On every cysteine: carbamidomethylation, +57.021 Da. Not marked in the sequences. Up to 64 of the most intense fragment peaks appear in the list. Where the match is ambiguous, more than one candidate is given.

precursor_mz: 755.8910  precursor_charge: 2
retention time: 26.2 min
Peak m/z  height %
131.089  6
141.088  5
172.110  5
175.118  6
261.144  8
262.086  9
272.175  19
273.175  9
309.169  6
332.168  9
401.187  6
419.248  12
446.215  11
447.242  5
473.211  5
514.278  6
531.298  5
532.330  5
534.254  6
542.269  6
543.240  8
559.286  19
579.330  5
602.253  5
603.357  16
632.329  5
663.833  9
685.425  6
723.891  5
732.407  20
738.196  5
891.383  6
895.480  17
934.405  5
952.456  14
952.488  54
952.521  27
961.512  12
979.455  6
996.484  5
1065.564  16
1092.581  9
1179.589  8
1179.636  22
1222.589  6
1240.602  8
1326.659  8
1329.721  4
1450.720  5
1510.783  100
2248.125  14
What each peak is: 175.12: y1, 272.18: y2, 419.25: y3, 532.33: y4, 603.36: y5, 732.41: y6, 895.48: y7, 952.49: y8, 1065.56: y9, 1179.64: y10, 1326.66: y11, 663.83: y11++, 332.17: b3, 446.22: b4, 559.29: b5, 979.46: b9, 542.27: b5-NH3, 891.38: b8-NH3, 1222.59: b11-NH3, 531.30: a5, 723.89: parent-CH4SO++, 1510.78: parent, 262.09: int. M(+15.99)N
Possible sequences:
  ALM(+15.99)NLGYEALFPR (confidence 99%)
PTMs: oxidation on M3
Precursor error: +1.6 ppm
Cleavages seen: 11 of 12
Residues whose order the peaks leave open: A1-L2

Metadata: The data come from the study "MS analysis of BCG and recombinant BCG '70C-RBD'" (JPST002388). For digestion, trypsin was used. Tandem mass spectra were obtained on TripleTOF 5600.